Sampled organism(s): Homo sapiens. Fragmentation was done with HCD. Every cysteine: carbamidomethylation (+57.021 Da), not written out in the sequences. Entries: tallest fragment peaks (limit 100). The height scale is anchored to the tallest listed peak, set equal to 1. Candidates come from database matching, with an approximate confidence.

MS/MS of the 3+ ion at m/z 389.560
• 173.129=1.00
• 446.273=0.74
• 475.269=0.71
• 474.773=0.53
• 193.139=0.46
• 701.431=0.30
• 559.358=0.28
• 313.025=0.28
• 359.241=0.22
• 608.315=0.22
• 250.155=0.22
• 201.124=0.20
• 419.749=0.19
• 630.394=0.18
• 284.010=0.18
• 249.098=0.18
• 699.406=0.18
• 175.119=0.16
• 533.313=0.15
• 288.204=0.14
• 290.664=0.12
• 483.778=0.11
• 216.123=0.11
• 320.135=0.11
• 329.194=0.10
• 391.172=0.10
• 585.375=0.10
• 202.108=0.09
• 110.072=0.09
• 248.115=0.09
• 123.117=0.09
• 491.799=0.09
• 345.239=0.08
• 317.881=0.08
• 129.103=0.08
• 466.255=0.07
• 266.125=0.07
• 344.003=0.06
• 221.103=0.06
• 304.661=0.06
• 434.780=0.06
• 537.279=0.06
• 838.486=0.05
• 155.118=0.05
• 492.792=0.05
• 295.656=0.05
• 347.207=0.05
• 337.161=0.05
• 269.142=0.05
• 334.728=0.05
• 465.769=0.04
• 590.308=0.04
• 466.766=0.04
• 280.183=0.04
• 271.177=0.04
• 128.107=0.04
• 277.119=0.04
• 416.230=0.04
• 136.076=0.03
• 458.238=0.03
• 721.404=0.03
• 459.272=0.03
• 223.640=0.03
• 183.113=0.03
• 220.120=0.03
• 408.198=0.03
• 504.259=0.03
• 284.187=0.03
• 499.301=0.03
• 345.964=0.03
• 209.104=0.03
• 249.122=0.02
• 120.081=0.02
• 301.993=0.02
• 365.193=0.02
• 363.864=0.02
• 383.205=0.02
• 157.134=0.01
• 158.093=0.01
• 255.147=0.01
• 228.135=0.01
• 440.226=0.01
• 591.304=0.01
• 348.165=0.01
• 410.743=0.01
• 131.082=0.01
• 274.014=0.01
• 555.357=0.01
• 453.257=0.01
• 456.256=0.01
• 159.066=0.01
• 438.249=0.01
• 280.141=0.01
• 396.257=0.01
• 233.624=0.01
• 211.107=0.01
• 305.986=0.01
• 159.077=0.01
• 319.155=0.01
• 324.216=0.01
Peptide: TVQHAALSALR
Probability: 0.99
Modifications: none | Formula: C50H87N17O15 | Calculated mass: 1165.6568 Da | From protein: Rap1 GTPase-GDP dissociation stimulator 1 (RAP1GDS1, P52306) | Protein positions: 376-386 | Species: Homo sapiens | Precursor neutral mass: 1165.658 Da | Residues the ladder does not order: none
Peaks accounted for: 110.072 [imm. H], 131.082 [int SA-CO], 158.093 [y1-NH3], 159.077 [int SA], 173.129 [a2], 175.119 [y1], 183.113 [b2-H2O], 201.124 [b2], 209.104 [int HA], 223.640 [y4^2], 228.135 [int VQ], 233.624 [b4^2], 266.125 [int QH], 269.142 [b5^2], 271.177 [y2-NH3], 280.141 [int HAA], 280.183 [y5^2], 288.204 [y2], 295.656 [b6-H2O^2], 304.661 [b6^2], 337.161 [int QHA], 359.241 [y3], 365.193 [int VQH], 408.198 [int QHAA], 410.743 [y8-H2O^2], 419.749 [y8^2], 446.273 [y4], 474.773 [y9-H2O^2], 475.269 [y9-NH3^2], 483.778 [y9^2], 533.313 [y10^2], 537.279 [b5], 559.358 [y5], 590.308 [b6-H2O], 608.315 [b6], 630.394 [y6], 701.431 [y7], 721.404 [b7], 838.486 [y8]